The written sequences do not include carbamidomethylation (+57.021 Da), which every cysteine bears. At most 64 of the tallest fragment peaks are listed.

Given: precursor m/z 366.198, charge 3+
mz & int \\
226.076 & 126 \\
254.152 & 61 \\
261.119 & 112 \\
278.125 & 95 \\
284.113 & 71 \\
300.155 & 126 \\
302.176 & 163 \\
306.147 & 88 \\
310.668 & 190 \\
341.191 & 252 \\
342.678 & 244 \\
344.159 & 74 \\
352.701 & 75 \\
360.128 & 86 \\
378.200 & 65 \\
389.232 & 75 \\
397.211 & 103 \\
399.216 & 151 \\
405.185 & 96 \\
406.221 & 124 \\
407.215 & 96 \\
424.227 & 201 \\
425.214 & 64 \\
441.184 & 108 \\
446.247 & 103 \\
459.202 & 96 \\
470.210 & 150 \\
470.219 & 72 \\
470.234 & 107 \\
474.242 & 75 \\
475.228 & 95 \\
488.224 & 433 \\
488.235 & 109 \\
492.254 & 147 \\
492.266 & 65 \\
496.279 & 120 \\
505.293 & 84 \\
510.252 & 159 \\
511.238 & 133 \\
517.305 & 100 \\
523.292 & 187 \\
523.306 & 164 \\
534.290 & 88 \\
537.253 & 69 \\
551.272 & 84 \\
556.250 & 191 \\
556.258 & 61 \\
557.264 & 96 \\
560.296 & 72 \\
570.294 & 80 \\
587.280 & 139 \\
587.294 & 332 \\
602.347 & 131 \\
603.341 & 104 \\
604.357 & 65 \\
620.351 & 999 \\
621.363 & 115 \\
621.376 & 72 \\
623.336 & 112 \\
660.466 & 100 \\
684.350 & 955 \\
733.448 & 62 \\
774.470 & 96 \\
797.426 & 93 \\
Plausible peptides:
* GEIIPVM[+15.9949]GHK	70%
* GELIPVM[+15.9949]GHK	30%
These differ only by I and L, which have the same mass.
Precursor neutral mass: 1095.572 Da
Fragment matches under the best match:
620.35,y_6-64
684.35,y_6
488.22,y_4
587.29,y_5
341.19,y_3
342.68,y_6(2+)
424.23,y_4-64
399.22,y_7(2+)
300.16,b_3
797.43,y_7
470.22,y_4-18

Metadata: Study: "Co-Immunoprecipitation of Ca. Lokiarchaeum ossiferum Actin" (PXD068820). The sample originates from Candidatus Lokiarchaeum ossiferum. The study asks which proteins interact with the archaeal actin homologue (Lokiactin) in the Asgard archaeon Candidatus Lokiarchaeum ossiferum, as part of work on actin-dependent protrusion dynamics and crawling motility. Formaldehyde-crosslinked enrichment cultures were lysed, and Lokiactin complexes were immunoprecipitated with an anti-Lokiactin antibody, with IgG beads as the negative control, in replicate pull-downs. Recorded for this sample: material: formaldehyde-crosslinked cell lysate; treatment: anti-Lokiactin antibody pull-down; extract: immunoprecipitation, on-bead digest. Protein cleavage by trypsin. For these measurements the instrument was timsTOF HT.